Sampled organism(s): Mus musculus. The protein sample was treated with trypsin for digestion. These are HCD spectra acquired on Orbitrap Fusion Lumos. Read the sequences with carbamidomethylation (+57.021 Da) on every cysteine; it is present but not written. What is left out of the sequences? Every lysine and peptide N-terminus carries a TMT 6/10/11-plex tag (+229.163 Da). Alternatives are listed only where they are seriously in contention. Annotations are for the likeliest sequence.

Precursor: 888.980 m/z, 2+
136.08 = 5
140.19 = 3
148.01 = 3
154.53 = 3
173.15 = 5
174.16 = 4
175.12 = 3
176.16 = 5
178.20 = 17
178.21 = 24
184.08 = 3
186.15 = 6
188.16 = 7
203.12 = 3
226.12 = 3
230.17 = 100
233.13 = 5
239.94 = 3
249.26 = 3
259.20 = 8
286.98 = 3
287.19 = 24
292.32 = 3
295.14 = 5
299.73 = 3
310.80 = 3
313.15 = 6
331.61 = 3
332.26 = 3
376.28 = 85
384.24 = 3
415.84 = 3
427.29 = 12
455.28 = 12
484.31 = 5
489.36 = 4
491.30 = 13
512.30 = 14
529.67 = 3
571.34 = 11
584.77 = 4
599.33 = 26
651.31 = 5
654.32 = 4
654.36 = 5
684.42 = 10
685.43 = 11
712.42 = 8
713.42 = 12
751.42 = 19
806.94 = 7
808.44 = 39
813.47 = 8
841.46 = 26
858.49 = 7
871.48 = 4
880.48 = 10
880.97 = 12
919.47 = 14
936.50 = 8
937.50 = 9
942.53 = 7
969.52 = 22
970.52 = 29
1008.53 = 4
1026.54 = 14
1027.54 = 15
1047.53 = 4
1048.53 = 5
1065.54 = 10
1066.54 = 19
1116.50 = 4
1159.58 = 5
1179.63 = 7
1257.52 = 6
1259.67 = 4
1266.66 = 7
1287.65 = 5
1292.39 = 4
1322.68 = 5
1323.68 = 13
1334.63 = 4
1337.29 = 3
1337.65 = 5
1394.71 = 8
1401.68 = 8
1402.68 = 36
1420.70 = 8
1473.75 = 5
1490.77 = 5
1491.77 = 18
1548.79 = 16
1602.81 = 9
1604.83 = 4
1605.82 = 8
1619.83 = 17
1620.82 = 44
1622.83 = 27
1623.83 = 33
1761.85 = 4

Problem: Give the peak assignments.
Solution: y1 at 376.28, y2 at 491.30, y3 at 654.36, y4 at 751.42, y5 at 808.44, y6 at 936.50, y7 at 1065.54, y10 at 1322.68, y12 at 1490.77, b1 at 287.19, b2 at 384.24, b3 at 455.28, b4 at 512.30, b5 at 599.33, b6 at 712.42, b7 at 841.46, b8 at 969.52, b9 at 1026.54, b12 at 1401.68, y6-NH3 at 919.47, y7-H2O at 1047.53, y12-NH3 at 1473.75, b9-H2O at 1008.53, a1 at 259.20, a3 at 427.29, a4 at 484.31, a5 at 571.34, a6 at 684.42, a7 at 813.47, internal PAG at 226.12, internal PAGS at 313.15, imm(Y) at 136.08, cleaved tag at 230.17, y6 13C at 937.50, b9 13C at 1027.54

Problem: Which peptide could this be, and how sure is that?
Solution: GPAGSIEQGPYDK
Assignment confidence: 99%

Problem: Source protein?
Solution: Chloride channel CLIC-like protein 1 (Clcc1, Q99LI2), residues 402 to 414.

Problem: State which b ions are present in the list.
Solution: b1, b2, b3, b4, b5, b6, b7, b8, b9 and b12.